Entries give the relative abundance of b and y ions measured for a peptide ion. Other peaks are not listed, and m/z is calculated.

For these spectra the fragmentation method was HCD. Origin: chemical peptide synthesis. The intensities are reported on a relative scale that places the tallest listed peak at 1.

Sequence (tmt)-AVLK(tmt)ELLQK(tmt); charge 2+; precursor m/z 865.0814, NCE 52
301.207 [1.000] <b(1)>, 376.276 [0.150] <y(1)>, 400.276 [0.660] <b(2)>,
435.812 [0.030] <b(4)^2+>, 500.334 [0.020] <b(5)^2+>, 504.334 [0.060] <y(2)>,
513.360 [0.270] <b(3)>, 617.418 [0.040] <y(3)>, 730.502 [0.020] <y(4)>,
870.618 [0.090] <b(4)>, 999.660 [0.100] <b(5)>

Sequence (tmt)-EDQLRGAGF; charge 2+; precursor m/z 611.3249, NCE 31
166.086 [0.170] <y(1)>, 223.108 [0.320] <y(2)>, 294.145 [0.020] <y(3)>,
351.166 [0.040] <y(4)>, 359.213 [0.180] <b(1)>, 436.245 [0.550] <b(5)^2+>,
464.756 [0.080] <b(6)^2+>, 474.240 [0.960] <b(2)>, 500.275 [0.120] <b(7)^2+>,
507.267 [0.080] <y(5)>, 528.785 [0.210] <b(8)^2+>, 602.298 [0.720] <b(3)>,
620.352 [0.100] <y(6)>, 715.382 [0.300] <b(4)>, 748.410 [1.000] <y(7)>,
863.437 [0.320] <y(8)>

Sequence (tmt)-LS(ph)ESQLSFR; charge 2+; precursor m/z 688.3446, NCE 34
175.119 [0.560] <y(1)>, 322.187 [0.110] <y(2)>, 343.254 [1.000] <b(1)>,
409.219 [0.130] <y(3)>, 510.253 [0.050] <b(2)>, 522.303 [0.100] <y(4)>,
650.362 [0.060] <y(5)>, 726.327 [0.020] <b(4)>, 737.394 [0.190] <y(6)>,
854.386 [0.040] <b(5)>, 866.437 [0.140] <y(7)>, 967.470 [0.020] <b(6)>

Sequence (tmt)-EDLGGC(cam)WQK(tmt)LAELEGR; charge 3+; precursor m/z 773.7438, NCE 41
175.119 [0.330] <y(1)>, 232.140 [0.770] <y(2)>, 359.213 [0.270] <b(1)>,
361.183 [0.090] <y(3)>, 474.240 [1.000] <b(2)>, 572.848 [0.050] <y(8)^2+>,
587.324 [0.180] <b(3)>, 603.310 [0.100] <y(5)>, 636.877 [0.040] <y(9)^2+>,
644.345 [0.180] <b(4)>, 674.347 [0.260] <y(6)>, 701.367 [0.250] <b(5)>,
729.917 [0.050] <y(10)^2+>, 766.900 [0.310] <b(9)^2+>, 787.431 [0.240] <y(7)>,
809.932 [0.060] <y(11)^2+>, 823.442 [0.140] <b(10)^2+>, 838.443 [0.030] <y(12)^2+>,
858.961 [0.100] <b(11)^2+>, 861.397 [0.320] <b(6)>, 866.954 [0.080] <y(13)^2+>,
923.482 [0.300] <b(12)^2+>, 980.024 [0.030] <b(13)^2+>, 981.009 [0.060] <y(15)^2+>,
1044.545 [0.020] <b(14)^2+>, 1047.477 [0.080] <b(7)>, 1073.056 [0.070] <b(15)^2+>,
1144.689 [0.070] <y(8)>, 1175.535 [0.130] <b(8)>, 1272.747 [0.040] <y(9)>,
1458.827 [0.010] <y(10)>, 1732.900 [0.010] <y(13)>

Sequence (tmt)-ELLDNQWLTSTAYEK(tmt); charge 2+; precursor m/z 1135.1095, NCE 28
359.213 [0.310] <b(1)>, 376.276 [0.460] <y(1)>, 472.297 [0.310] <b(2)>,
505.318 [0.270] <y(2)>, 585.381 [0.350] <b(3)>, 668.382 [0.260] <y(3)>,
700.408 [1.000] <b(4)>, 739.419 [0.200] <y(4)>, 814.451 [0.170] <b(5)>,
840.466 [0.160] <y(5)>, 927.498 [0.290] <y(6)>, 942.509 [0.370] <b(6)>,
956.007 [0.020] <y(14)^2+>, 1028.546 [0.400] <y(7)>, 1128.589 [0.290] <b(7)>,
1141.630 [0.290] <y(8)>, 1241.673 [0.190] <b(8)>, 1327.710 [0.190] <y(9)>,
1342.720 [0.090] <b(9)>, 1429.752 [0.020] <b(10)>, 1455.768 [0.050] <y(10)>,
1530.800 [0.030] <b(11)>, 1569.811 [0.160] <y(11)>, 1601.837 [0.030] <b(12)>,
1684.838 [0.050] <y(12)>, 1797.922 [0.020] <y(13)>

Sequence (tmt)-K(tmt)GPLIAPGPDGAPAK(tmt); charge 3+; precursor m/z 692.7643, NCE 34
272.686 [0.090] <y(3)^2+>, 294.218 [0.010] <b(1)^2+>, 322.728 [0.020] <b(2)^2+>,
371.255 [0.020] <b(3)^2+>, 376.276 [0.140] <y(1)>, 427.797 [0.370] <b(4)^2+>,
442.756 [0.140] <y(7)^2+>, 447.313 [0.070] <y(2)>, 471.266 [0.050] <y(8)^2+>,
484.339 [0.700] <b(5)^2+>, 519.793 [0.480] <y(9)^2+>, 519.857 [0.850] <b(6)^2+>,
544.366 [1.000] <y(3)>, 555.311 [0.130] <y(10)^2+>, 568.384 [0.050] <b(7)^2+>,
587.428 [0.090] <b(1)>, 596.895 [0.190] <b(8)^2+>, 615.403 [0.080] <y(4)>,
644.450 [0.040] <b(2)>, 672.424 [0.340] <y(5)>, 702.934 [0.100] <b(10)^2+>,
731.445 [0.070] <b(11)^2+>, 766.964 [0.080] <b(12)^2+>, 787.451 [0.060] <y(6)>,
854.586 [0.110] <b(4)>, 884.504 [0.100] <y(7)>, 941.525 [0.110] <y(8)>,
967.670 [0.210] <b(5)>, 1038.578 [0.120] <y(9)>, 1038.708 [0.220] <b(6)>,
1109.615 [0.030] <y(10)>, 1192.782 [0.030] <b(8)>

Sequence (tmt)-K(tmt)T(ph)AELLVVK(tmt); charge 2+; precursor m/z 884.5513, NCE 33
376.276 [1.000] <y(1)>, 475.344 [0.640] <y(2)>, 574.413 [0.350] <y(3)>,
587.428 [0.470] <b(1)>, 597.849 [0.080] <b(6)^2+>, 647.383 [0.130] <b(7)^2+>,
687.497 [0.210] <y(4)>, 696.917 [0.100] <b(8)^2+>, 800.581 [0.390] <y(5)>,
839.479 [0.060] <b(3)>, 929.623 [0.170] <y(6)>, 968.522 [0.090] <b(4)>,
1000.660 [0.670] <y(7)>, 1081.606 [0.110] <b(5)>, 1194.690 [0.100] <b(6)>,
1293.758 [0.100] <b(7)>, 1392.827 [0.090] <b(8)>

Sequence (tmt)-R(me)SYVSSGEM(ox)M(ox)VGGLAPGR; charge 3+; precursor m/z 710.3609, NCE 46
175.119 [0.470] <y(1)>, 232.140 [0.070] <y(2)>, 244.163 [0.080] <b(2)^2+>,
325.695 [0.060] <b(3)^2+>, 329.193 [0.590] <y(3)>, 375.229 [0.020] <b(4)^2+>,
400.230 [0.220] <y(4)>, 400.287 [0.050] <b(1)>, 418.745 [0.140] <b(5)^2+>,
462.261 [0.150] <b(6)^2+>, 487.319 [0.030] <b(2)>, 490.772 [0.320] <b(7)^2+>,
513.314 [0.080] <y(5)>, 555.293 [0.860] <b(8)^2+>, 570.336 [0.180] <y(6)>,
627.357 [1.000] <y(7)>, 628.811 [0.110] <b(9)^2+>, 650.382 [0.050] <b(3)>,
726.426 [0.340] <y(8)>, 749.451 [0.060] <b(4)>, 836.483 [0.050] <b(5)>,
923.515 [0.040] <b(6)>, 980.536 [0.130] <b(7)>, 1109.579 [0.230] <b(8)>